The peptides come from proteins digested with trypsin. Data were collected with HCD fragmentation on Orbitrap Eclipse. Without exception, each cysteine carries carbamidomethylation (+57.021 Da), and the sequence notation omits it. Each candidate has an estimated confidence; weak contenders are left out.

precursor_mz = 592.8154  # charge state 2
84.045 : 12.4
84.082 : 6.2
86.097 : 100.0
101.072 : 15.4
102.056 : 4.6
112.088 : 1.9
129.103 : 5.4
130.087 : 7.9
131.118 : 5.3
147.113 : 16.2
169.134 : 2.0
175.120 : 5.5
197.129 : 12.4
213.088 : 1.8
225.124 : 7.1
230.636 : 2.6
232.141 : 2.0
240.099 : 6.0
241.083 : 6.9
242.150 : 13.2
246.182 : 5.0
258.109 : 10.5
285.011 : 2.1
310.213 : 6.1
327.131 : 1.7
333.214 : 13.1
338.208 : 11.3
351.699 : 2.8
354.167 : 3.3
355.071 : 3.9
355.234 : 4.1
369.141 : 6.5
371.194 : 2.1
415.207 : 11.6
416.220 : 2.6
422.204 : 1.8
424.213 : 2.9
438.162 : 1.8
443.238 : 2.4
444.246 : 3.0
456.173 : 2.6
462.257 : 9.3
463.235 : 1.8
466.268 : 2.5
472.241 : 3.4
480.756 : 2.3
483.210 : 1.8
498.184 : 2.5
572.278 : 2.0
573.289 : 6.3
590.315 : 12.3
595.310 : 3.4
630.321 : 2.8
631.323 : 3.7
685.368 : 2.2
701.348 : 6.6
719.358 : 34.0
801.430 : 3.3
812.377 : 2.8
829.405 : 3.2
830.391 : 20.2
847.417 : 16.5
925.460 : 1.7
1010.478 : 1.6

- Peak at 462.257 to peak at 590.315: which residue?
  The peaks are 128.058 apart, matching glutamine (Q) with residue mass 128.059.

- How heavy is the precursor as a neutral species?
  Subtract 1.00728 from the m/z and multiply the result by 2: 1183.616 Da.

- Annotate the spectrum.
  y1+ 147.113
y2+ 246.182
y3+ 333.214
y4+ 462.257
y5+ 590.315
y6+ 719.358
y7+ 847.417
y7++ 424.213
y8++ 480.756
b2+ 225.124
b3+ 338.208
b4+ 466.268
b5+ 595.310
y1-H2O+ 129.103
y1-NH3+ 130.087
y4-H2O+ 444.246
y5-NH3+ 573.289
y6-H2O+ 701.348
y7-H2O+ 829.405
y7-NH3+ 830.391
y7-H2O++ 415.207
y8-NH3++ 472.241
a1+ 84.045
a2+ 197.129
a3+ 310.213
internal QE-H2O 240.099
internal LQ 242.150
internal QE 258.109
internal LLQ 355.234
internal LQE 371.194
imm K-NH3 84.082
imm L/I 86.097
imm Q 101.072
imm E 102.056

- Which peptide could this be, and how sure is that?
  [-17.0265]-QLLQEQESVK, probability 99%

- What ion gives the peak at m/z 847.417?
  For m/z 847.417, the assignment is y7+: the last 7 residues (QEQESVK), charge 1+.

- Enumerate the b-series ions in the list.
  b2, b3, b4 and b5.